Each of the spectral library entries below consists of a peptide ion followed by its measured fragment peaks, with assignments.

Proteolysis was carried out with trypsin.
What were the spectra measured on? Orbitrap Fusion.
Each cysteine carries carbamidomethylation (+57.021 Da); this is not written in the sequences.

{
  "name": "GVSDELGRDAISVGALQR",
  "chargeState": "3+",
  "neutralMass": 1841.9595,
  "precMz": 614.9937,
  "mz": [120.081, 129.102, 136.076, 147.113, 157.097, 159.112, 175.119, 183.149, 201.123, 203.067, 229.118, 258.108, 286.150, 300.156, 310.166, 389.859, 416.262, 420.228, 455.904, 460.936, 486.742, 487.297, 490.260, 513.279, 523.953, 527.294, 542.274, 544.320, 605.288, 621.849, 643.389, 678.392, 701.397, 703.345, 718.374, 727.410, 730.420, 735.934, 736.435, 742.913, 773.343, 800.427, 805.408, 817.415, 830.450, 831.439, 834.935, 838.441, 843.941, 845.383, 892.437, 951.528, 972.472, 1000.463, 1002.798, 1065.536, 1071.649, 1113.560, 1182.574, 1318.421, 1360.059, 1393.031, 1639.076, 1828.711],
  "I": [162, 584, 170, 60, 176, 119, 262, 81, 147, 54, 72, 96, 65, 108, 51, 66, 101, 58, 54, 50, 53, 64, 69, 75, 96, 61, 50, 1000, 52, 130, 324, 195, 63, 65, 100, 58, 690, 144, 192, 188, 94, 171, 123, 59, 80, 63, 95, 199, 974, 93, 189, 62, 71, 328, 57, 52, 58, 63, 135, 59, 52, 59, 62, 51],
  "ann": ["", "a2", "", "", "b2", "", "y1", "", "internal-IS", "internal-SD", "", "", "y2-NH3", "internal-ELG", "", "", "y3", "", "", "", "", "y4", "", "", "", "y5-NH3", "", "y5", "", "y12^2", "y6", "y13^2", "", "", "", "", "y7", "", "", "y14^2", "", "y15^2", "", "", "", "", "b17^2", "", "y16^2", "", "", "", "a10", "b10", "", "", "", "b11", "b12-H2O", "", "", "", "", ""]
}
Certainty: 99%

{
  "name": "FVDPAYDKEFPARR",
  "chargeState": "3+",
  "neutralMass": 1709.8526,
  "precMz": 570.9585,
  "mz": [120.081, 129.102, 133.043, 136.075, 147.076, 147.112, 169.098, 173.128, 173.549, 175.071, 175.119, 201.123, 219.149, 247.144, 258.144, 276.064, 317.091, 362.170, 373.208, 388.256, 450.568, 450.904, 452.261, 470.754, 471.232, 484.731, 486.255, 505.780, 527.927, 528.262, 535.324, 583.331, 591.307, 618.339, 622.354, 626.825, 636.863, 666.347, 666.839, 673.363, 675.351, 682.397, 683.403, 689.376, 693.392, 694.833, 724.356, 732.867, 742.859, 743.362, 753.436, 754.439, 760.365, 782.400, 791.894, 804.400, 808.421, 868.460, 869.467, 898.430, 939.499, 940.505, 968.453, 1193.601],
  "I": [490, 182, 98, 36, 81, 73, 34, 436, 81, 50, 173, 223, 396, 87, 81, 60, 57, 43, 66, 40, 68, 69, 156, 48, 157, 55, 33, 44, 34, 81, 62, 105, 70, 55, 88, 104, 84, 53, 86, 46, 1000, 67, 84, 88, 134, 44, 44, 235, 76, 172, 46, 71, 35, 69, 59, 156, 233, 39, 153, 73, 64, 330, 92, 34],
  "ann": ["imm F", "", "", "imm Y", "", "", "internal-PA", "", "", "", "y1", "", "a2", "b2", "internal-KE", "", "", "b3", "", "", "y11^3", "y11^3 13C", "y7^2", "", "", "", "", "", "", "", "", "", "y9^2", "", "", "y10^2", "", "y11-H2O^2", "y11-NH3^2", "", "y11^2", "", "", "", "", "", "y12-NH3^2", "y12^2", "", "", "", "", "b13-NH3^2", "y13^2", "", "", "", "", "", "", "", "", "", ""]
}
Certainty: 99%

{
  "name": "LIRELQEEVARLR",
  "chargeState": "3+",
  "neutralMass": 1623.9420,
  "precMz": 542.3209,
  "mz": [120.081, 122.539, 129.102, 129.900, 130.065, 136.075, 173.128, 173.563, 175.119, 185.164, 199.180, 227.175, 288.203, 296.141, 299.208, 307.708, 321.717, 372.229, 383.276, 405.711, 427.278, 438.186, 448.571, 466.931, 492.269, 498.315, 500.780, 504.627, 506.278, 515.340, 519.186, 523.631, 530.641, 536.320, 536.648, 536.980, 557.322, 591.310, 592.312, 597.385, 598.380, 600.314, 612.839, 614.409, 621.846, 625.402, 669.377, 678.880, 682.870, 691.380, 711.928, 725.922, 726.423, 734.928, 747.923, 753.460, 770.490, 854.507, 855.462, 856.476, 882.505, 983.545, 1011.552, 1424.690],
  "I": [261, 76, 101, 77, 77, 105, 173, 274, 828, 102, 835, 142, 251, 108, 158, 859, 143, 676, 158, 111, 161, 102, 102, 188, 99, 743, 190, 203, 160, 179, 109, 127, 300, 279, 617, 906, 388, 160, 283, 387, 154, 217, 144, 182, 535, 298, 449, 141, 340, 1000, 192, 323, 569, 446, 567, 410, 218, 192, 263, 142, 616, 200, 476, 140],
  "ann": ["", "", "", "", "", "", "", "", "y1", "", "a2", "b2", "y2", "", "", "y5^2", "", "y6^2", "b3", "", "y3-NH3", "", "", "y11^3", "y8-NH3^2", "y4-NH3", "y8^2", "y12^3", "b8^2", "y4", "", "", "", "precursor-H2O^3", "precursor-NH3^3", "precursor-NH3^3 13C", "y9^2", "", "", "y5-NH3", "", "", "y10-H2O^2", "y5", "y10^2", "b5", "b11^2", "", "", "y11-NH3^2", "", "b12^2", "y6-NH3", "", "y12-NH3^2", "b6", "", "a7", "y7-NH3", "", "b7", "a8", "b8", ""]
}
Certainty: 99%